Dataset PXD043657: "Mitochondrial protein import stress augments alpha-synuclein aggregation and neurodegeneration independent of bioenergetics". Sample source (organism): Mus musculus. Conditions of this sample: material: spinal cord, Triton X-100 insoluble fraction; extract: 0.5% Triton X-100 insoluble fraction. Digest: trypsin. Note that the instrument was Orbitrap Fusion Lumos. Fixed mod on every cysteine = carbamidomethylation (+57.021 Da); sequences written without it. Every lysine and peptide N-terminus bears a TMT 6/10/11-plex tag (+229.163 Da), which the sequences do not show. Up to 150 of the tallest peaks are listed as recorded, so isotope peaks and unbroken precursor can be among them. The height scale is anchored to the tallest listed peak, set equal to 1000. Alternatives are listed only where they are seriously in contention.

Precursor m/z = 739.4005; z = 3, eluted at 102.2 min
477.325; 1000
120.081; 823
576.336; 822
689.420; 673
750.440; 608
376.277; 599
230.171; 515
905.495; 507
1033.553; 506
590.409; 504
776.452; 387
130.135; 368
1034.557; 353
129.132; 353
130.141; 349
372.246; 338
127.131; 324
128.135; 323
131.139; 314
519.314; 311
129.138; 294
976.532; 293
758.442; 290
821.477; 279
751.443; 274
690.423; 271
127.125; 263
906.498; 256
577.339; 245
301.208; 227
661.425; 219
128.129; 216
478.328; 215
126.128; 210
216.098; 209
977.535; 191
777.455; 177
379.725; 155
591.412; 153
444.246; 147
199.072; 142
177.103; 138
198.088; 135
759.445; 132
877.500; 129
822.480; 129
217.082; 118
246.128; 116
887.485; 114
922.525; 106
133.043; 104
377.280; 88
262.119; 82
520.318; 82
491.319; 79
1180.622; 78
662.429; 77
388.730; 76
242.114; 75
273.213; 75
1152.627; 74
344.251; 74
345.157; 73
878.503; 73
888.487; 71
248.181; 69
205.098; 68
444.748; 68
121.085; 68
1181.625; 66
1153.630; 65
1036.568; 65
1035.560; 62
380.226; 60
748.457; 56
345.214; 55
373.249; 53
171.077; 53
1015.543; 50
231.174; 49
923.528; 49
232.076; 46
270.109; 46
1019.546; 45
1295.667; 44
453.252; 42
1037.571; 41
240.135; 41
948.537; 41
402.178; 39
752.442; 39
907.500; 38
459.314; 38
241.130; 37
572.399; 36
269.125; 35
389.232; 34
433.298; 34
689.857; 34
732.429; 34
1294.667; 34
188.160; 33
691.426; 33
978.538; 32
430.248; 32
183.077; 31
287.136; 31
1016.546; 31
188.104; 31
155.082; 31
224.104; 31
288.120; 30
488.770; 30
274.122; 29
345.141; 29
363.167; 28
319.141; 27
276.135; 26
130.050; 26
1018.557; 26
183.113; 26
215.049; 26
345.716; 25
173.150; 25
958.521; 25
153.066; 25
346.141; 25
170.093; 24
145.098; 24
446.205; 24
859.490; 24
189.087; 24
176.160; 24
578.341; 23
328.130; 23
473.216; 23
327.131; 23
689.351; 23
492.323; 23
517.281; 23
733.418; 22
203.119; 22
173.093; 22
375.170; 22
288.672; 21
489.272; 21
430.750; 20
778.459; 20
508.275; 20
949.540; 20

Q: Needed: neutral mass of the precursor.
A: 2215.180 Da. Working: subtract the proton mass 1.00728 from the m/z, then multiply by 3.

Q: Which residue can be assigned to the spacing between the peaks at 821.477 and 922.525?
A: Spacing 101.048 -> threonine (T), residue mass 101.048.

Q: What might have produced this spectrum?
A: AAFGLSEAGFNTACLTK, probability 99%

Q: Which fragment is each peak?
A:
120.081: imm F
121.085: imm F isotope
126.128: reporter
127.125: reporter
127.131: reporter
128.129: reporter
128.135: reporter
129.132: reporter
129.138: reporter
130.135: reporter
130.141: reporter
131.139: reporter
133.043: imm C(cam)
145.098: internal TA-CO
155.082: internal TA-H2O
173.093: internal TA
177.103: internal FG-CO
188.104: internal NT-CO
189.087: internal SE-CO
198.088: internal NT-H2O
199.072: internal SE-H2O
205.098: internal FG
216.098: internal NT
217.082: internal SE
230.171: whole tag
231.174: whole tag isotope
232.076: internal AC
246.128: internal CL-CO
262.119: internal FN
269.125: internal NTA-H2O
270.109: internal SEA-H2O
273.213: a1
274.122: internal CL
276.135: internal AFG
287.136: internal NTA
288.120: internal SEA
301.208: b1
319.141: internal GFN
344.251: a2
345.141: internal SEAG
345.157: internal ACL
363.167: internal FNT
372.246: b2
373.249: b2 isotope
375.170: internal CLT
376.277: y1
377.280: y1 isotope
446.205: internal TACL
453.252: y6-NH3(2+)
459.314: y2-H2O
477.325: y2
478.328: y2 isotope
491.319: a3
492.323: a3 isotope
519.314: b3
520.318: b3 isotope
572.399: y3-H2O
576.336: b4
577.339: b4 isotope
578.341: b4 2nd isotope
590.409: y3
591.412: y3 isotope
661.425: a5
662.429: a5 isotope
689.420: b5
690.423: b5 isotope
691.426: b5 2nd isotope
732.429: y4-H2O
733.418: y4-NH3
748.457: a6
750.440: y4
751.443: y4 isotope
752.442: y4 2nd isotope
758.442: b6-H2O
759.445: b6-H2O isotope
776.452: b6
777.455: b6 isotope
778.459: b6 2nd isotope
821.477: y5
822.480: y5 isotope
877.500: a7
878.503: a7 isotope
887.485: b7-H2O
888.487: b7-H2O isotope
905.495: b7
906.498: b7 isotope
907.500: b7 2nd isotope
922.525: y6
923.528: y6 isotope
948.537: a8
949.540: a8 isotope
958.521: b8-H2O
976.532: b8
977.535: b8 isotope
978.538: b8 2nd isotope
1015.543: b9-H2O
1016.546: b9-H2O isotope
1018.557: y7-H2O
1019.546: y7-NH3
1033.553: b9
1034.557: b9 isotope
1035.560: b9 2nd isotope
1036.568: y7
1037.571: y7 isotope
1152.627: a10
1153.630: a10 isotope
1180.622: b10
1181.625: b10 isotope
1294.667: b11
1295.667: b11 isotope

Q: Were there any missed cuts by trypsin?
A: Zero missed sites.

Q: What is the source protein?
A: Succinate dehydrogenase [ubiquinone] flavoprotein subunit, mitochondrial (Sdha, Q8K2B3), residues 76 to 92.